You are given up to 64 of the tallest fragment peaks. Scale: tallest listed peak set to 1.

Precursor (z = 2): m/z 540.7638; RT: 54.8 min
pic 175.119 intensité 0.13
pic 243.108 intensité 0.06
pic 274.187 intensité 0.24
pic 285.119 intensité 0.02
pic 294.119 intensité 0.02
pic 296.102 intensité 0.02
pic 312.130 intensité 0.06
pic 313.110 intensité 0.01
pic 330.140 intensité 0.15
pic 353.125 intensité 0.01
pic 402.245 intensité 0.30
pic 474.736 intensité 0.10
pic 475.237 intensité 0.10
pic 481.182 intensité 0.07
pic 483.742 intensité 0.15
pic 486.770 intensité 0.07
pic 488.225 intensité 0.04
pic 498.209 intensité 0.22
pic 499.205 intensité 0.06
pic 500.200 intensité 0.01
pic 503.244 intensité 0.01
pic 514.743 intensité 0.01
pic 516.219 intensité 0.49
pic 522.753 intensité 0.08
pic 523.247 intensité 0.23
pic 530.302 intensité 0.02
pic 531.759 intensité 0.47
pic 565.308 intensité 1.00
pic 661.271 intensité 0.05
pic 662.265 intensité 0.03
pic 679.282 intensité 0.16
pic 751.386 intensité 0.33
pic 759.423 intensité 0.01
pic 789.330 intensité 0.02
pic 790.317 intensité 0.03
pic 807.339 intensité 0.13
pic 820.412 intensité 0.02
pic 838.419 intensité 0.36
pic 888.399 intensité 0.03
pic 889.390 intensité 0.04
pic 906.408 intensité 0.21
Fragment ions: 175.119 [y1 +R]; 274.187 [y2 +V]; 402.245 [y3 +Q]; 565.308 [y4 +Y]; 751.386 [y5 +W]; 838.419 [y6 +S]; 483.742 [y7(2+) +Q]; 243.108 [b3 +GGQ]; 330.140 [b4 +S]; 516.219 [b5 +W]; 679.282 [b6 +Y]; 807.339 [b7 +Q]; 906.408 [b8 +V]; 820.412 [y6-18]; 474.736 [y7-18(2+)]; 503.244 [y8-18(2+)]; 312.130 [b4-18]; 313.110 [b4-17]; 498.209 [b5-18]; 661.271 [b6-18]; 789.330 [b7-18]; 790.317 [b7-17]; 888.399 [b8-18]; 889.390 [b8-17]; 488.225 [a5]; 531.759 [p-18(2+)]; 475.237 [y7-18(2+) iso1]
Call: GGQSWYQVR (prob. 99%)
Mods: none | Formula: C48H69N15O14 | Error: -1.7 ppm | Matched intensity: 88% | Measured neutral mass: 1079.513 Da

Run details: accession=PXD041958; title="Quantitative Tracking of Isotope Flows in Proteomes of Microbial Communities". The sample: organism: acid mine drainage microbial community; material: biofilm; time: time point 0; setting: laboratory bioreactor, 40 °C, aerobic. The proteins underwent trypsin digestion. Recorded with CID fragmentation (instrument: LTQ Orbitrap Velos).